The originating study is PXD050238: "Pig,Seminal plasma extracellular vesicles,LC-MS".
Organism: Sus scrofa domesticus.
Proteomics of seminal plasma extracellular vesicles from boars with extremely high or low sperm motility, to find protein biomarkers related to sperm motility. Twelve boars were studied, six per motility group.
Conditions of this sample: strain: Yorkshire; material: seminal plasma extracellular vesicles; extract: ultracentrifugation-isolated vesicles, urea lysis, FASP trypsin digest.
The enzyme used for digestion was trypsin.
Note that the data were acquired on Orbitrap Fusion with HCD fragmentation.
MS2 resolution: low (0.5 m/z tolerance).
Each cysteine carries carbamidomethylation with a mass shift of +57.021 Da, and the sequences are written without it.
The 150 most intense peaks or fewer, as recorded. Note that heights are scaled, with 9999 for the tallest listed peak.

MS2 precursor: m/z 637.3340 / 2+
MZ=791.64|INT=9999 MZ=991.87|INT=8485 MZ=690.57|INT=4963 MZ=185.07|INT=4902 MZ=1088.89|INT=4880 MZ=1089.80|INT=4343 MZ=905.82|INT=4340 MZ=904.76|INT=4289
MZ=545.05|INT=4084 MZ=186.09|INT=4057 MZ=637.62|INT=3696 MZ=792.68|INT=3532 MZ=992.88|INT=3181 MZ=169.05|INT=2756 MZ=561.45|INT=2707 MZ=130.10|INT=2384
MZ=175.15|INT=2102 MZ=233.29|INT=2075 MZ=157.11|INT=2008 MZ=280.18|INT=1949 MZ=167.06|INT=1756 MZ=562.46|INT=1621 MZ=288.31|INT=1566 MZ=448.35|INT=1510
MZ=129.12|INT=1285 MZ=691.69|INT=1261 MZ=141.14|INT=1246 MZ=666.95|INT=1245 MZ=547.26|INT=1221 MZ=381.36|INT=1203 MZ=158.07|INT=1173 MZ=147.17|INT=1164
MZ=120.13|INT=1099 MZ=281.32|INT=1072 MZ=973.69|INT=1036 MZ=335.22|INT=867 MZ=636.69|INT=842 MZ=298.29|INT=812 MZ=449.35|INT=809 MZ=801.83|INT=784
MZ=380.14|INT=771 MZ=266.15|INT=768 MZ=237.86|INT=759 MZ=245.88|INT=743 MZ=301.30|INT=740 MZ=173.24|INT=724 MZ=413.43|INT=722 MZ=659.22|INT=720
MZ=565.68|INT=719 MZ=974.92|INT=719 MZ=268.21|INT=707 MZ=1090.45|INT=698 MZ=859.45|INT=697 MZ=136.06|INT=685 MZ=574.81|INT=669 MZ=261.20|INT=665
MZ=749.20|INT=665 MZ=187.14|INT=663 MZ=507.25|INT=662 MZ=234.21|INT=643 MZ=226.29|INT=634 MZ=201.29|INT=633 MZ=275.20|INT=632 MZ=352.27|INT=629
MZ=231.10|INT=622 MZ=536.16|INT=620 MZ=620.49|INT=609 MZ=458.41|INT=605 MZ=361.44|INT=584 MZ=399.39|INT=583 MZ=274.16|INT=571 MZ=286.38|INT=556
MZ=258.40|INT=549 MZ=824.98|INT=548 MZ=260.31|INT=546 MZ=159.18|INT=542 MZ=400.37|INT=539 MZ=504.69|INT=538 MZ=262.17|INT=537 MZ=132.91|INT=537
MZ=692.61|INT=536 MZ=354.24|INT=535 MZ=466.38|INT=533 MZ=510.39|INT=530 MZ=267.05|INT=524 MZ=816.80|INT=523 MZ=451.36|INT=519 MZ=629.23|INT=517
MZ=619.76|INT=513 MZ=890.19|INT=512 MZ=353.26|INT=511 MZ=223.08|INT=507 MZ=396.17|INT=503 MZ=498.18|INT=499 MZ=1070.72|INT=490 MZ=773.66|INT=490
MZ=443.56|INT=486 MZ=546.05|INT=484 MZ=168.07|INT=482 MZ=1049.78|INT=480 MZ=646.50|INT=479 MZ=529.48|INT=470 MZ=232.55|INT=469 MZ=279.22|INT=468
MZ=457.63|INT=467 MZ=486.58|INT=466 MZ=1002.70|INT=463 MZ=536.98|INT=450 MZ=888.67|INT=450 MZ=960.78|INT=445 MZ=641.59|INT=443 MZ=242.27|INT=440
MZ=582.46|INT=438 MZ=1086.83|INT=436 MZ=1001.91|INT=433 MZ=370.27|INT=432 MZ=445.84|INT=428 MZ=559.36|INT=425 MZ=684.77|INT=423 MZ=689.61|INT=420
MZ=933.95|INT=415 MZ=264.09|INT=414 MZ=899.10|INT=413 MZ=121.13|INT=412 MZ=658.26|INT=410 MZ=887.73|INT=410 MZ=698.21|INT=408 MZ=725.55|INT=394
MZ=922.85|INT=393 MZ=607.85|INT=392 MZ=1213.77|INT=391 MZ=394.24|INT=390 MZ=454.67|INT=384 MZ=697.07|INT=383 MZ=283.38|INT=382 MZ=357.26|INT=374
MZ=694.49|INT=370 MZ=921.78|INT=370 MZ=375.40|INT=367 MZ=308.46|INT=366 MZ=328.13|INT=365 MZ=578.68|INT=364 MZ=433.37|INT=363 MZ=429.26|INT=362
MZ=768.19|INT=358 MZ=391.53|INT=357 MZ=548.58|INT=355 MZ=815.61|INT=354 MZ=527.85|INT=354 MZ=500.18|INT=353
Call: ANPSLTELCLR (0.99)
Formula: C53H92N16O18S
Matched intensity: 37%
Cleavages seen: 9 of 10
Peak annotations: y1 (175.15), y2 (288.31), y3 (448.35), y4 (561.45), y5 (690.57), y6 (791.64), y7 (904.76), y8 (991.87), y9 (1088.89), y9^2 (545.05), b3 (283.38), b4 (370.27), y8-H2O (973.69), y9-H2O (1070.72), b2-NH3 (169.05), b4-H2O (352.27), b5-NH3 (466.38), y5 13C (691.69), y6 13C (792.68), y8 13C (992.88)